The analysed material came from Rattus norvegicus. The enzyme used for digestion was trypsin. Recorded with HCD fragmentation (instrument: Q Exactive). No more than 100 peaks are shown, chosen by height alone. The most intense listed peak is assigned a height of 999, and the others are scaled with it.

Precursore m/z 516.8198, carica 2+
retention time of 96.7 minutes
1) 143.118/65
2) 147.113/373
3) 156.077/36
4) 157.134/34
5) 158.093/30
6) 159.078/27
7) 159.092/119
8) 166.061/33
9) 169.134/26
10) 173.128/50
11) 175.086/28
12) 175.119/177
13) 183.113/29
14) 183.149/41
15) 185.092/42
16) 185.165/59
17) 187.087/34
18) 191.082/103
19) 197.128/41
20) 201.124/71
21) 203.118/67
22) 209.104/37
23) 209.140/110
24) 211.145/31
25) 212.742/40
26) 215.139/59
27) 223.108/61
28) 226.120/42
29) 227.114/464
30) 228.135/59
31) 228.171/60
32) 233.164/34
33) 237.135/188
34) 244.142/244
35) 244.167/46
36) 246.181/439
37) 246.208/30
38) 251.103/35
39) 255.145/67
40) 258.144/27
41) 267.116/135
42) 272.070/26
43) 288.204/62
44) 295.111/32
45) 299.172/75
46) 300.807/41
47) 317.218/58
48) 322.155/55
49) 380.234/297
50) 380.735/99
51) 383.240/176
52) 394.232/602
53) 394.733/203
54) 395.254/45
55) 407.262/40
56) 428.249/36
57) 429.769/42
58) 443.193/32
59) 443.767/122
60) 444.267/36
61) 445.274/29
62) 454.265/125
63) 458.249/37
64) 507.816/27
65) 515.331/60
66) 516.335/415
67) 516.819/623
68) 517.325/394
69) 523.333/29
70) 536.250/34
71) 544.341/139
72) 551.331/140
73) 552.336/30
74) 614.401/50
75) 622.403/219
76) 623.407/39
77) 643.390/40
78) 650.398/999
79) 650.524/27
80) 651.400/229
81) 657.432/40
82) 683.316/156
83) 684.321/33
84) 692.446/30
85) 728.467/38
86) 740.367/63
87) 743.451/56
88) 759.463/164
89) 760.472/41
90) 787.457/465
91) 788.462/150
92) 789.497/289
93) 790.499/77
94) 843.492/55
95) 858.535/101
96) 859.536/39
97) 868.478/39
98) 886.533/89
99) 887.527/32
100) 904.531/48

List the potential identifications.
SRPPLVHVK
Match confidence: confident, 98%
Not ruled out: none in contention

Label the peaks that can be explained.
147.113 y1
183.149 internal PL-28
209.140 internal VH-28
211.145 internal PL
227.114 b2-17
228.171 y2-18
237.135 internal VH
244.142 b2
246.181 y2
383.240 y3
394.232 b7^2
394.733 b7^2 isotope
395.254 y7^2
407.262 internal PPLV
443.767 b8^2
444.267 b8^2 isotope
507.816 prec-18^2
516.819 prec^2
517.325 prec^2 isotope
523.333 a5
551.331 b5
552.336 b5 isotope
622.403 a6
623.407 a6 isotope
643.390 internal PPLVHV
650.398 b6
651.400 b6 isotope
692.446 y6
759.463 a7
760.472 a7 isotope
787.457 b7
788.462 b7 isotope
789.497 y7
790.499 y7 isotope
858.535 a8
859.536 a8 isotope
886.533 b8

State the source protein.
Sulfotransferase 1A1 (Sult1a1, P17988), residues 4 to 12.

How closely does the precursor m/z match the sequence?
Calc. m/z 516.8193, error +1.0 ppm.